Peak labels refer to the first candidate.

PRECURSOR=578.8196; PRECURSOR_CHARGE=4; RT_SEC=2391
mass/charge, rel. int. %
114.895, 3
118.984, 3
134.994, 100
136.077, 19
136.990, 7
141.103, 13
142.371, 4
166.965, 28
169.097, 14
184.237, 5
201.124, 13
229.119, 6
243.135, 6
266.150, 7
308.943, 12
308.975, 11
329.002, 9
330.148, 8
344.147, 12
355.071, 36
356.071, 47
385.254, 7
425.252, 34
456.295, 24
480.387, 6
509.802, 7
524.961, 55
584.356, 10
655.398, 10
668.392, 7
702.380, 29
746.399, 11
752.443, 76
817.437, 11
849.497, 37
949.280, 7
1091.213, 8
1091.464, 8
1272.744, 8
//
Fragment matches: y7 at 752.443, y8 at 849.497, y8(2+) at 425.252, y4 at 456.295, imm. Y at 136.077, b2 at 169.097, a2 at 141.103, b8 at 817.437, y5 at 584.356, y6 at 655.398, int. PAP at 266.150, y3 at 385.254
Assignment: APANHQVVYTTLPAPPAQAPLR
Estimated confidence: strong
Mods: none
Calculated monoisotopic mass: 2311.2437 Da
Error: +2.4 ppm
Explained intensity: 37%
Organism: Homo sapiens
Residues whose order the peaks leave open: A1-P2, A3-V8, Y9-A14, P20-R22

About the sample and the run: The analysed material came from Homo sapiens. Digestion of the proteins employed trypsin. Fragmented using HCD.